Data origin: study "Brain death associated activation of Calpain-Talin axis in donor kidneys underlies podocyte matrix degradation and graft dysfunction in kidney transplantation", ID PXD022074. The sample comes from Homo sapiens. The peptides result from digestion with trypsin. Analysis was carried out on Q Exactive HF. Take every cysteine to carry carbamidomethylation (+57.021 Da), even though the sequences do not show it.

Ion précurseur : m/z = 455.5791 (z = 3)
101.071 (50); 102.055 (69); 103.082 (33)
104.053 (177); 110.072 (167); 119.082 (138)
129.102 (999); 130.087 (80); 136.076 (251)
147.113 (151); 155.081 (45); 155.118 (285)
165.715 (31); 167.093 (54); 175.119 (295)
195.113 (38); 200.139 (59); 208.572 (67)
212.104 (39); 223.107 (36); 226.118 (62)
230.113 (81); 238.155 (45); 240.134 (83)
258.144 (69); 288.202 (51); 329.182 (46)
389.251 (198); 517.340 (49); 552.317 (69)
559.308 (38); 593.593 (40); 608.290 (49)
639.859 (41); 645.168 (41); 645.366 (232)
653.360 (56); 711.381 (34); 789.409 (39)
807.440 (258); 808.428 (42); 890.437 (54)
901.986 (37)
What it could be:
#1 TQAKEPGTYTLR [0.99]
Modified residues: none
Calculated monoisotopic mass: 1363.7096 Da
Matched intensity: 31%
Bonds covered: 7 of 11
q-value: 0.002
Source protein: Trafficking protein particle complex subunit 10 (TRAPPC10, P48553)
Taxon: Homo sapiens
Order taken from the database: T1-Q2, A3-E5, P6-G7
Ions assigned: 175.119 -> y1 | 807.440 -> y7 | 136.076 -> Y immonium | 389.251 -> y3 | 230.113 -> b2 | 102.055 -> E immonium | 552.317 -> y4 | 653.360 -> y5 | 288.202 -> y2 | 101.071 -> Q immonium | 329.182 -> int. AKE | 212.104 -> b2-H2O | 559.308 -> y10-H2O²⁺